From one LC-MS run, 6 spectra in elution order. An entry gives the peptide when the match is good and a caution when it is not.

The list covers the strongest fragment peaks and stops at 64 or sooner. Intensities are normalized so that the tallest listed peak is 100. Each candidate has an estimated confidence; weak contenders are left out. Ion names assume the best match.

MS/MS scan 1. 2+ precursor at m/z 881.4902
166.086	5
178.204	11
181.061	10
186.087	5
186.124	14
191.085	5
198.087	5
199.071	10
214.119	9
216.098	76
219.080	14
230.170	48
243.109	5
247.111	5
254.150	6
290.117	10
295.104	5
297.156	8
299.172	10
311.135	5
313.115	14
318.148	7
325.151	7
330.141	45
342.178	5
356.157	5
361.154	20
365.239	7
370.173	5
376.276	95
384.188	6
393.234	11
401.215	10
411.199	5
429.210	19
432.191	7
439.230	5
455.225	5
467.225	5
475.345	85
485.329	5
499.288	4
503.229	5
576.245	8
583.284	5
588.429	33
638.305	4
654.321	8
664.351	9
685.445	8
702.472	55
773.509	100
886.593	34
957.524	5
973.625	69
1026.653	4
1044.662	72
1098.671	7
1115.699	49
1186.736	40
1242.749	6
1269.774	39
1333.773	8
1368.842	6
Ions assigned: 376.276 (y1 +K[TMT6plex]), 475.345 (y2 +V), 588.429 (y3 +I), 702.472 (y4 +N), 773.509 (y5 +A), 886.593 (y6 +I), 973.625 (y7 +S), 1044.662 (y8 +A), 1115.699 (y9 +A), 1186.736 (y10 +A), 1333.773 (y11 +M[Oxidation]), 216.098 (b2 +SQ), 330.141 (b3 +N), 429.210 (b4 +V), 576.245 (b5 +M[Oxidation]), 685.445 (y4-NH3), 1026.653 (y8-H2O), 1098.671 (y9-NH3), 1269.774 (y11-CH4SO), 1368.842 (y12-CH4SO), 198.087 (b2-H2O), 199.071 (b2-NH3), 313.115 (b3-NH3), 411.199 (b4-H2O), 583.284 (b6-CH4SO), 654.321 (b7-CH4SO), 401.215 (a4), 186.087 (int. AN), 186.124 (int. NV-CO), 191.085 (int. M[Oxidation]A-CO), 214.119 (int. NV), 219.080 (int. M[Oxidation]A), 243.109 (int. QN), 247.111 (int. VM[Oxidation]), 290.117 (int. M[Oxidation]AA), 299.172 (int. IAN), 318.148 (int. VM[Oxidation]A), 342.178 (int. QNV), 361.154 (int. NVM[Oxidation]), 432.191 (int. NVM[Oxidation]A), 230.170 (whole tag)
Call: SQNVM[Oxidation]AAASIANIVK[TMT6plex] (confidence 0.99)

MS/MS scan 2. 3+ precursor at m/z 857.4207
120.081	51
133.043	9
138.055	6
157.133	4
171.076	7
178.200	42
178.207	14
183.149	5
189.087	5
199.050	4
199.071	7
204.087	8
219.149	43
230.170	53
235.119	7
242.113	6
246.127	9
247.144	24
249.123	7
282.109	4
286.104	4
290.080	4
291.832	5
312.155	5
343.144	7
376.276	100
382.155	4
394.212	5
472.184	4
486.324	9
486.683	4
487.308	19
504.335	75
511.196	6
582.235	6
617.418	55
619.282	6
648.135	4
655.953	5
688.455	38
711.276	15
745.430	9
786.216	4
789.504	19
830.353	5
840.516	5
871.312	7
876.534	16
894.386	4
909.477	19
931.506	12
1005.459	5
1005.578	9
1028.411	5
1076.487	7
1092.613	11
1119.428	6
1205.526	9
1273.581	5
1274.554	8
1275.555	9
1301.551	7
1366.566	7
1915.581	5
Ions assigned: 376.276 (y1 +K[TMT6plex]), 504.335 (y2 +Q), 617.418 (y3 +L), 688.455 (y4 +A), 789.504 (y5 +T), 876.534 (y6 +S), 1005.578 (y7 +E), 1092.613 (y8 +S), 247.144 (b2 +FV), 394.212 (b3 +F), 1005.459 (b8), 1076.487 (b9 +A), 1205.526 (b10 +E), 486.324 (y2-H2O), 487.308 (y2-NH3), 219.149 (a2), 171.076 (int. ST-H2O), 189.087 (int. ST), 235.119 (int. PH), 249.123 (int. FT), 290.080 (int. EC[Carbamidomethyl]), 382.155 (int. PHM[Oxidation]), 511.196 (int. PHM[Oxidation]E), 582.235 (int. PHM[Oxidation]EA), 711.276 (int. PHM[Oxidation]EAE), 120.081 (F immonium), 133.043 (C(cam) immonium), 230.170 (whole tag)
Call: FVFTPHM[Oxidation]EAEC[Carbamidomethyl]LSESTALQK[TMT6plex] (confidence 0.95)

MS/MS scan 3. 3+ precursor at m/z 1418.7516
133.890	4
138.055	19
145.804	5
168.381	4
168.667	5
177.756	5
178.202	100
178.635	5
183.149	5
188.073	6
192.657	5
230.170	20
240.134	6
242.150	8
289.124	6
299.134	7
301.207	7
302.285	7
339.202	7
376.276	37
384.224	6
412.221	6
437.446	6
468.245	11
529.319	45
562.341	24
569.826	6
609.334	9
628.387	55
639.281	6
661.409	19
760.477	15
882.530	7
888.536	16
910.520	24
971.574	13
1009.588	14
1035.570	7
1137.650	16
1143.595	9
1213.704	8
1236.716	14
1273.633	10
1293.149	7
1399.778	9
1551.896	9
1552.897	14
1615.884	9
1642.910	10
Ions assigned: 376.276 (y1 +K[TMT6plex]), 562.341 (y3 +AD), 661.409 (y4 +V), 760.477 (y5 +V), 888.536 (y7 +GA), 1035.570 (y8 +M[Oxidation]), 1615.884 (y13), 301.207 (b1 +[TMT6plex]-A), 529.319 (b3 +ID), 628.387 (b4 +V), 910.520 (b7 +PGQ), 1009.588 (b8 +V), 1137.650 (b9 +Q), 1236.716 (b10 +V), 1399.778 (b11 +Y), 971.574 (y8-CH4SO), 1213.704 (y10-CH4SO), 1551.896 (y13-CH4SO), 882.530 (a7), 242.150 (int. LQ), 299.134 (int. PSN), 339.202 (int. LQP), 412.221 (int. PSNL), 468.245 (int. ELQP), 609.334 (int. PGQVQV), 230.170 (whole tag), 1552.897 (y13-CH4SO M+1)
Call: [TMT6plex]-AIDVPGQVQVYELQPSNLEAEQPLQEIM[Oxidation]GAVVADK[TMT6plex] with an M+1 precursor (confidence 0.80)

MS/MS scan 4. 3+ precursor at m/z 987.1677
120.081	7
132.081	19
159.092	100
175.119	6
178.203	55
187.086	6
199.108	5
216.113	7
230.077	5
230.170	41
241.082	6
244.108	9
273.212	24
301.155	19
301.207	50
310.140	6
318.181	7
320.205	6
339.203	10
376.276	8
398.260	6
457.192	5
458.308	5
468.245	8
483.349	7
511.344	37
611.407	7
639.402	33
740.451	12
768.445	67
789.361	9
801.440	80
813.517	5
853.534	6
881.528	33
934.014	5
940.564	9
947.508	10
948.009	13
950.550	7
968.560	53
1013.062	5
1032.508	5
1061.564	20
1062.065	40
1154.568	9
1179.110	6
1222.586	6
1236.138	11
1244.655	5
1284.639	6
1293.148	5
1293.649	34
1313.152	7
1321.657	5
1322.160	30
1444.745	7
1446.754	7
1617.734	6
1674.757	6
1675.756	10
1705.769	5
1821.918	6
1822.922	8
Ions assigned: 318.181 (y2 +WL), 1222.586 (y10), 301.207 (b1 +[TMT6plex]-A), 398.260 (b2 +P), 511.344 (b3 +L), 639.402 (b4 +Q), 768.445 (b5 +E), 881.528 (b6 +L), 968.560 (b7 +S), 947.508 (b15^2), 1061.564 (b17^2 +LD), 1293.148 (b21^2), 1321.657 (b22^2 +G), 950.550 (b7-H2O), 1284.639 (b21-NH3^2), 1313.152 (b22-NH3^2), 273.212 (a1), 483.349 (a3), 611.407 (a4), 740.451 (a5), 853.534 (a6), 940.564 (a7), 199.108 (int. PT), 216.113 (int. GW-CO), 230.077 (int. NN[Deamidated]), 244.108 (int. GW), 339.203 (int. PLQ), 457.192 (int. PTEE), 468.245 (int. PLQE), 120.081 (F immonium), 159.092 (W immonium), 230.170 (whole tag), 948.009 (b15^2 M+1), 1062.065 (b17^2 M+1)
Call: [TMT6plex]-APLQELSPTEEEALRLDFSNN[Deamidated]GWL (confidence 0.65) / [TMT6plex]-APLQELSPTEEEALRLDFSN[Deamidated]NGWL (confidence 0.20)

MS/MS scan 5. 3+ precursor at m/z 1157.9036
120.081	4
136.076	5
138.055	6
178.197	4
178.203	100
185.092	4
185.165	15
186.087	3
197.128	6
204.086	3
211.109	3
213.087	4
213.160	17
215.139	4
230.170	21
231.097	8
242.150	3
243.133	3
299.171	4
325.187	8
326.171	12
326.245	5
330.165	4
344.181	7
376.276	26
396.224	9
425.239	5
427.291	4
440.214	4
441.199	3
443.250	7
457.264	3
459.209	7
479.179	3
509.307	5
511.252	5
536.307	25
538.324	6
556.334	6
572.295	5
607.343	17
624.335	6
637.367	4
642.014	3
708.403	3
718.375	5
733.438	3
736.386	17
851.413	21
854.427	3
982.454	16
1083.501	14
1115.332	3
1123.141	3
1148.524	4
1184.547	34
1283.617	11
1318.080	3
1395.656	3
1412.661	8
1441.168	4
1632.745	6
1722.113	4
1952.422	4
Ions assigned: 376.276 (y1 +K[TMT6plex]), 536.307 (y2 +C[Carbamidomethyl]), 607.343 (y3 +A), 736.386 (y4 +E), 851.413 (y5 +D), 982.454 (y6 +M), 1083.501 (y7 +T), 1184.547 (y8 +T), 1283.617 (y9 +V), 1412.661 (y10 +E), 1632.745 (y12 +GY), 718.375 (y4-H2O), 299.171 (int. INA), 325.187 (int. PIN), 326.171 (int. IDP), 330.165 (int. EVT), 344.181 (int. TEI), 396.224 (int. PINA), 440.214 (int. DPIN), 459.209 (int. TEID), 479.179 (int. EGYE), 509.307 (int. PINAL), 637.367 (int. PINALQ), 136.076 (Y immonium), 230.170 (whole tag)
Call: [TMT6plex]-ITEIDPINALQAAMEGYEVTTMDEAC[Carbamidomethyl]K[TMT6plex] (confidence 0.90)

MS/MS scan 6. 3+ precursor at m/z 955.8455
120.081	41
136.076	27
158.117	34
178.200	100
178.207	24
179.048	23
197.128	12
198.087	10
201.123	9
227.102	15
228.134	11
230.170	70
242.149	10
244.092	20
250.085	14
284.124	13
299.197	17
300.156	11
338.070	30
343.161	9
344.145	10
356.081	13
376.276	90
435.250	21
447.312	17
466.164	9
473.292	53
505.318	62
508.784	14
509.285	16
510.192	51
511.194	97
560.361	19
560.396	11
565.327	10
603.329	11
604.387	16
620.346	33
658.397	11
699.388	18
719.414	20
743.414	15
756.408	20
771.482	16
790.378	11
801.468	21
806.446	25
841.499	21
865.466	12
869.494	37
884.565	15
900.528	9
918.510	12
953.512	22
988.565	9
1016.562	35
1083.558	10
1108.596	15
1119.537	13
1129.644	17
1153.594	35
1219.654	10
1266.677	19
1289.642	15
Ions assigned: 376.276 (y1 +K[TMT6plex]), 505.318 (y2 +E), 620.346 (y3 +D), 719.414 (y4 +V), 806.446 (y5 +S), 953.512 (y6 +F), 1153.594 (y8 +AE), 1266.677 (y9 +I), 473.292 (b2 +K[TMT6plex]D), 699.388 (b4 +PE), 756.408 (b5 +G), 869.494 (b6 +L), 435.250 (b6^2), 1016.562 (b7 +F), 508.784 (b7^2), 1129.644 (b8 +L), 565.327 (b8^2), 841.499 (a6), 988.565 (a7), 284.124 (int. PEG), 300.156 (int. EGL), 343.161 (int. DNI), 344.145 (int. VDE), 120.081 (F immonium), 230.170 (whole tag), 509.285 (b7^2 M+1)
Call: K[TMT6plex]DPEGLFLQDNIIAEFSVDEK[TMT6plex] (confidence 0.95)

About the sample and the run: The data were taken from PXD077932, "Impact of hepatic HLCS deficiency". Biological source: Mus musculus. Experimental condition: run type: fraction series; material: liver; genotype: Hlcs floxed; time: 24 h fasted; tmt mix: eGFP-injected control and iCre-injected Hlcs liver knockout; fraction: 13. Protease used: trypsin. The instrument was Orbitrap Fusion Lumos, and the fragmentation method was HCD.